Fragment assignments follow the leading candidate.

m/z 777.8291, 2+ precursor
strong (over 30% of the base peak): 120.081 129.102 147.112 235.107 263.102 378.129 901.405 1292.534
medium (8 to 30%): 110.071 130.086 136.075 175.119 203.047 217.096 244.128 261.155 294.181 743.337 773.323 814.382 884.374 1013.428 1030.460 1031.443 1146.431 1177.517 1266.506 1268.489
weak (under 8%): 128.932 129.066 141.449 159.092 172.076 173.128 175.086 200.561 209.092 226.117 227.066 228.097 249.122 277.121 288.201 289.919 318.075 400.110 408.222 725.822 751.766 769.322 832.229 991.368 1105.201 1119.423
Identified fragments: nothing assigned
Peptide call: unidentified
Measured neutral mass: 1553.644 Da

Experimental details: The specimen is from Rattus norvegicus. The sample: material: bone marrow mesenchymal stem cells (lysate); pull-down: anti-IPO7 antibody; extract: immunoprecipitate. Protein digestion was performed with trypsin. Recorded on Q Exactive. Charge deconvolution was applied to those fragments whose charge was readable.